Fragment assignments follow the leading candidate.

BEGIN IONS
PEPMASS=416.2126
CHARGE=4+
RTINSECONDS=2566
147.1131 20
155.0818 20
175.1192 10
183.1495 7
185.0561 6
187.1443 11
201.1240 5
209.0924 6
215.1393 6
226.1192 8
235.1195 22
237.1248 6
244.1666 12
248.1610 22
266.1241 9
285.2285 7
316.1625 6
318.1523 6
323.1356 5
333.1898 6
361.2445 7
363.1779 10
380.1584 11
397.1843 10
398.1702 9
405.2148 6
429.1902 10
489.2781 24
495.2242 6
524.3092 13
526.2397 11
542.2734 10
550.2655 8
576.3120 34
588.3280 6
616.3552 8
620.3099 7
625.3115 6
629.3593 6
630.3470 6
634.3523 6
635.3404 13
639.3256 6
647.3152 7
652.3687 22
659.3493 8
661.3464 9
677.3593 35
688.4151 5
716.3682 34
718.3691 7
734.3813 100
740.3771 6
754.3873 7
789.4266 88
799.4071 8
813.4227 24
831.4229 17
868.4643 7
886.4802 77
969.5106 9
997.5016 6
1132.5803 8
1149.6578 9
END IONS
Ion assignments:
ion	m/z
y1	147.1131
y2	248.1610
y3	361.2445
internal PHQ	363.1779
b4-H2O	397.1843
b4-NH3	398.1702
internal QYL	405.2148
internal HQY	429.1902
b5-NH3	495.2242
y4	524.3092
internal PHQY	526.2397
internal HQYL	542.2734
y5-H2O	634.3523
y5-NH3	635.3404
internal PHQYL	639.3256
y5	652.3687
internal PHQYLT	740.3771
y6	789.4266
p++	831.4229
y7-H2O	868.4643
y7	886.4802
y8-H2O	969.5106
y9-H2O	1132.5803
Candidate sequences: {"DNKGPYTPHQYLTK": "very strong"}
Modifications: none | Molecular formula: C75H112N20O23 | Precursor mass error: +0.2 ppm | Explained intensity: 43% | Backbone bonds with an ion: 7 of 13 | Precursor neutral mass: 1660.821 Da | Stretches of unproven order: D1-T7

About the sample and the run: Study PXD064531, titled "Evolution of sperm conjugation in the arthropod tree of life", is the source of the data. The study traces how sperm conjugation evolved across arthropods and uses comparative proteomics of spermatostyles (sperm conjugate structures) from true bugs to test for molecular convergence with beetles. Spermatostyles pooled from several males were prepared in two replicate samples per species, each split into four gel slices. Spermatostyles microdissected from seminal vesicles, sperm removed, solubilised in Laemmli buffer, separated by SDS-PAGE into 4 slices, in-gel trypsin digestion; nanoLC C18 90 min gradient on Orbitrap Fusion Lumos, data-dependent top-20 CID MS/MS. Sample details: organism: Cuerna striata; material: spermatostyles (pooled from several males); extract: SDS-PAGE gel slice, in-gel tryptic digest; fraction: gel slice 2. The digest was prepared with trypsin. Instrument = Orbitrap Fusion Lumos.